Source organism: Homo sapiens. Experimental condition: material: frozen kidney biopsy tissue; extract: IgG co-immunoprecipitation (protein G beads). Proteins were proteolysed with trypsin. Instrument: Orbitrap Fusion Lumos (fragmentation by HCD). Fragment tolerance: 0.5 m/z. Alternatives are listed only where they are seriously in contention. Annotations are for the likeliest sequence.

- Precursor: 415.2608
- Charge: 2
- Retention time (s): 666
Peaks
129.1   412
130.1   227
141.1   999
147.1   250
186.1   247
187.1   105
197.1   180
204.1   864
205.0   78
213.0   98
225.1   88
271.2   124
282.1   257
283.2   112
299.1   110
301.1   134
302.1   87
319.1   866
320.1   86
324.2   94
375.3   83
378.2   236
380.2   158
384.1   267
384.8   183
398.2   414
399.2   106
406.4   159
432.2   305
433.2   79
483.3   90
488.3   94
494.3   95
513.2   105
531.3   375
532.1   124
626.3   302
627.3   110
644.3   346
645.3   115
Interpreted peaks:
y1: 147.1
y2: 204.1
y4: 432.2
y5: 531.3
y6: 644.3
b2: 186.1
b3: 299.1
b4: 398.2
b6: 626.3
y1-H2O: 129.1
y5-H2O: 513.2
b3-NH3: 282.1
b4-H2O: 380.2
a3: 271.2
p-H2O++: 406.4
b4 isotope: 399.2
y4 isotope: 433.2
y5 isotope: 532.1
y6 isotope: 645.3
Potential peptides:
#1 GKLVEVGK (99%)
Chemical formula: C37H68N10O11 | Calculated mass: 828.5069 Da | Error: +0.2 ppm | Intensity explained: 53% | Backbone bonds with an ion: 5 of 7 | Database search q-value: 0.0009 | Residues the ladder does not order: G1-K2, E5-V6